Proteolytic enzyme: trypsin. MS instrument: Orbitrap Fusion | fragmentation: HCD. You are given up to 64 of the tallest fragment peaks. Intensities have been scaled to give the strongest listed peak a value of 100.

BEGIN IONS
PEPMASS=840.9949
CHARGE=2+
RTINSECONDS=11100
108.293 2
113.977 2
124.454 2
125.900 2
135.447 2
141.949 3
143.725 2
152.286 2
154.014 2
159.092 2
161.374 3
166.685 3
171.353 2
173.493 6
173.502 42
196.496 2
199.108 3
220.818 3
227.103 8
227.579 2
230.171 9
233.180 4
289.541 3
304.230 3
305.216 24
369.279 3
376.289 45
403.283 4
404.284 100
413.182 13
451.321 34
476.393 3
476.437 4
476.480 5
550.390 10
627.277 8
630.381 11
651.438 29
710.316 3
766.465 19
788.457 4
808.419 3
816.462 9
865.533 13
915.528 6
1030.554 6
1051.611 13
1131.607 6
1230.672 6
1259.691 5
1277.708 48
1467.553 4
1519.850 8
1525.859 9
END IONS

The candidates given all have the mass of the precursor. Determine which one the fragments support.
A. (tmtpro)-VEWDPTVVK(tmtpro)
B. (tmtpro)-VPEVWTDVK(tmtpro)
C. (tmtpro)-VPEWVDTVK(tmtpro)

Option C.

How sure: secure
Ion assignments:
y1 451.32
y2 550.39
y3 651.44
y4 766.47
y5 865.53
y6 1051.61
y8 1277.71
b1 404.28
b3 630.38
b4 816.46
b5 915.53
b6 1030.55
b7 1131.61
b8 1230.67
y8-H2O 1259.69
a1 376.29
int(PE-CO) 199.11
int(PE) 227.10
int(PEW) 413.18
int(PEWVD) 627.28
imm. W 159.09
cleaved tag 305.22